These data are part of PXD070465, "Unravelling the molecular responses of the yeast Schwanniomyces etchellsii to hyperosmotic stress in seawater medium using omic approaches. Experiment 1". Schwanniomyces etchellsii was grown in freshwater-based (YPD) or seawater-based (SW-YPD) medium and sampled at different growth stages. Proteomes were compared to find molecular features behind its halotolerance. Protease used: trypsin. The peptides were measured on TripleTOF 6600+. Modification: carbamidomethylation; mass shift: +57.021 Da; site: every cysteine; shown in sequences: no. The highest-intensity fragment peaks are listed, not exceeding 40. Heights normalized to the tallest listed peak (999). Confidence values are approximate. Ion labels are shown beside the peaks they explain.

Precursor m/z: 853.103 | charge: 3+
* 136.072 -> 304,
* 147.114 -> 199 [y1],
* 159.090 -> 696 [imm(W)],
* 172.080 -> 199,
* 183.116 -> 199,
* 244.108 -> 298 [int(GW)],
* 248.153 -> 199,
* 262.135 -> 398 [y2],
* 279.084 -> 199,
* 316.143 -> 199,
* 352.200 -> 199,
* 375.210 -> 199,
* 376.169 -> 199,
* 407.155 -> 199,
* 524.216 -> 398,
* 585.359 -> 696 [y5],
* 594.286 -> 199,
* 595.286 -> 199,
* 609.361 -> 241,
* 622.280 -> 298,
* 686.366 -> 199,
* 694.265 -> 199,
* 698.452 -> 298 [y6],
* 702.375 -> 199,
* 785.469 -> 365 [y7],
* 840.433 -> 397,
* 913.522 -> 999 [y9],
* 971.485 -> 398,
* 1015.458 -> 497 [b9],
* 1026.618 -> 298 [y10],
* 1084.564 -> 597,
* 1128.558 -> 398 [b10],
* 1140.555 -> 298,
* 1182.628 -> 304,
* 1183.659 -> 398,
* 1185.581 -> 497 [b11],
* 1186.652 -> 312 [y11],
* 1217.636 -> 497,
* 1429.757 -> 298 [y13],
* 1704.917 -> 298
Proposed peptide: TAEKIDNNEIGWCLGASLPLLDK - 99%
Explained intensity: 46%; Bond coverage: 11 of 22; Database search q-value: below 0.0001; Measured neutral mass: 2556.287 Da